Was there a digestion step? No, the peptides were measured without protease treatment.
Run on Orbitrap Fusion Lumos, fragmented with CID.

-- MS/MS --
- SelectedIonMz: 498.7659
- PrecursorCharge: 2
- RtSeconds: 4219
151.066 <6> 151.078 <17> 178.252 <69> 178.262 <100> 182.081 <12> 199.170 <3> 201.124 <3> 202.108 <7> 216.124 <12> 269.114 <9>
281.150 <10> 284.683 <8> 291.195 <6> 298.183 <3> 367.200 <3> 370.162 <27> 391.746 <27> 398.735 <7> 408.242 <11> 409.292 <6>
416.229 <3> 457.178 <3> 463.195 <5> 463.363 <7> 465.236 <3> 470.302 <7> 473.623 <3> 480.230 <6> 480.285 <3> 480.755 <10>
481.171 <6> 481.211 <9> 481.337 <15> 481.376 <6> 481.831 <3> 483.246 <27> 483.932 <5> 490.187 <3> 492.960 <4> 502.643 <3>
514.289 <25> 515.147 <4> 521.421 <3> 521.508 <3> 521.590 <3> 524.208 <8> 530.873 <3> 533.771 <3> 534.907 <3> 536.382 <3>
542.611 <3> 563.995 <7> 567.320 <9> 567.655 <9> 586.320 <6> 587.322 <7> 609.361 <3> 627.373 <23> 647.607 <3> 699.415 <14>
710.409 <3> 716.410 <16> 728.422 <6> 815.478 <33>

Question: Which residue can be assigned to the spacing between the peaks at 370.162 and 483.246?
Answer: The gap equals 113.084 and corresponds to leucine or isoleucine (L/I), which has a residue mass of 113.084.

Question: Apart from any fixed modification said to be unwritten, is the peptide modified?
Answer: No, there is none to report.

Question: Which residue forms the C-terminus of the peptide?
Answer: Tyrosine [Y].

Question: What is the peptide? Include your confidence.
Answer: TVVDVLTSY - very high, 99%

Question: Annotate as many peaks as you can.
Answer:
182.081	y1
201.124	b2
269.114	y2
370.162	y3
465.236	y4-H2O
483.246	y4
514.289	b5
609.361	b6-H2O
627.373	b6
710.409	b7-H2O
728.422	b7

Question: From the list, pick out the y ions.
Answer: y1, y2, y3 and y4.